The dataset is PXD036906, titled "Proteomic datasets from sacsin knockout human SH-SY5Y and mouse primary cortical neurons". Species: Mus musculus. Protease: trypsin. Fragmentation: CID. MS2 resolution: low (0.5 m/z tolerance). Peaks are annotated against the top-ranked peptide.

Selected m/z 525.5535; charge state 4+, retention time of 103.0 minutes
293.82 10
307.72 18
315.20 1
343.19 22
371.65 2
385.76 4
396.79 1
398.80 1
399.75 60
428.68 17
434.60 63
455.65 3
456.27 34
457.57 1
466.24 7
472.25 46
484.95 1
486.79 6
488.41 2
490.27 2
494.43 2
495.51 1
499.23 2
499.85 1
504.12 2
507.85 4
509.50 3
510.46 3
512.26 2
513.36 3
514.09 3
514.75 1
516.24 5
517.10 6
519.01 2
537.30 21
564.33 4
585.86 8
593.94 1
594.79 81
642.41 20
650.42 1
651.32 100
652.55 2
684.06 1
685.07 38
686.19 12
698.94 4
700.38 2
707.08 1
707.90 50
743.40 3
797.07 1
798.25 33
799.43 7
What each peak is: y6++ (486.79), y7++ +T (537.30), y8++ +D (594.79), y9++ +I (651.32), y9+++ (434.60), y10++ +I (707.90), y10+++ (472.25), y11++ +A (743.40), b2 +[TMT6plex]-TW (517.10), b3++ +P (307.72), b4 +A (685.07), b4++ (343.19), b5 +I (798.25), b5++ (399.75), b6++ +I (456.27), b8++ +DT (564.33), y8-H2O++ (585.86), y9-H2O++ (642.41), b4 isotope (686.19), b5 isotope (799.43)
Top candidate: [TMT6plex]-TWPAIIDTDDLPRK[TMT6plex] (almost certain, 99%)
Chemical formula: C90[13C]8H157N21[15N]2O27
Calculated monoisotopic mass: 2098.1828 Da
Matched intensity: 86%
Organism: Mus musculus
Order not shown by the fragments: T1-W2, D9-K14